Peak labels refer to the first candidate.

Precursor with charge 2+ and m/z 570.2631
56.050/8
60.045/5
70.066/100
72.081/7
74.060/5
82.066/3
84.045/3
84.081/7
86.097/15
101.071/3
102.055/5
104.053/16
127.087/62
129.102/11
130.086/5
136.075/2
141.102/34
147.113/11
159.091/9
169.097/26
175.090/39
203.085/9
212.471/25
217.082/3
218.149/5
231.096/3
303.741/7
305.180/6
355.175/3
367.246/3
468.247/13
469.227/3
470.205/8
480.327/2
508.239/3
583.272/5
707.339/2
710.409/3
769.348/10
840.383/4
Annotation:
y1 147.113
y2 218.149
y3 305.180
y4 468.247
y5 583.272
y6 769.348
y7 840.383
y8^2+ 469.227
b2 203.085
y1-H2O 129.102
y1-NH3 130.086
a2 175.090
internal-PA-CO 141.102
internal-PA 169.097
internal-PAW 355.175
internal-PAWD 470.205
immonium S 60.045
immonium P 70.066
immonium K-NH3 84.081
immonium M 104.053
immonium Y 136.075
immonium W 159.091
Candidates, best first:
1) AMPAWDYSAK (almost certain, 99%)
Chemical formula: C52H74N12O15S | Calculated monoisotopic mass: 1138.5117 Da | Source protein: Acetylornithine deacetylase/Succinyl-diaminopimelate desuccinylase or related deacylase (ArgE) (FTRO_0013150, A0A3F3H6M6) | Protein positions: 367-376 | Neutral mass: 1138.512 Da

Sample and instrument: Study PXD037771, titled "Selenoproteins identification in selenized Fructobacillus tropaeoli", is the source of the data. The sample derives from Fructobacillus tropaeoli. Conditions of this sample: strain: CRL 2034; material: cell-free extract; medium: MRSf; time: 24 h growth; extract: size-exclusion chromatography selenium peak fraction, trypsin digest. Enzymatic digestion was performed using trypsin. Tandem mass spectra were obtained on Q Exactive HF by means of HCD fragmentation.